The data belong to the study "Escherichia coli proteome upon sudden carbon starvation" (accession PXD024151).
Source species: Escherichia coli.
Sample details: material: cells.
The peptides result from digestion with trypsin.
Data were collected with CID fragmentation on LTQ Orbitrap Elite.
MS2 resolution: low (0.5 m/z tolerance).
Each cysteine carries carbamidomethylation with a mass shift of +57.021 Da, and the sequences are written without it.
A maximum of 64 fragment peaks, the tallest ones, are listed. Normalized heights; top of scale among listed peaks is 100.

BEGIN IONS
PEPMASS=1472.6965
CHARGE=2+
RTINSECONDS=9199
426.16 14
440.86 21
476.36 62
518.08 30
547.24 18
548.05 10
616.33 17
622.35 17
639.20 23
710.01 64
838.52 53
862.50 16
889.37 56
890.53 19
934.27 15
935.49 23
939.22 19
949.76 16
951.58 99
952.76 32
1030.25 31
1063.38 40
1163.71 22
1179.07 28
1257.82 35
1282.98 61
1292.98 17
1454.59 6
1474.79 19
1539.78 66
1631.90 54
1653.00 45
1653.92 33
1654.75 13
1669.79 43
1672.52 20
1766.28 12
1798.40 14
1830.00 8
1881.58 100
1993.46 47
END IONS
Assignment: (pyro)-QQVENGAQIIDINMDEGMLDAEAAMVR - highly likely
Modified residues: cyclisation to pyroglutamate on the N-terminus
Chemical formula: C121H198N34O45S3
Error: +12.6 ppm
Share of listed intensity explained: 30%
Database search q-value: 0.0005
Species: Escherichia coli
Measured neutral mass: 2943.378 Da
Ion assignments: y4 at 476.36 | y5 at 547.24 | b6-17 at 622.35 | b6 at 639.20 | b8 at 838.52 | y8 at 862.50 | b9 at 951.58 | b9 13C at 952.76 | y11 at 1163.71 | b12 or y12 at 1292.98 | y15 or b15 at 1653.00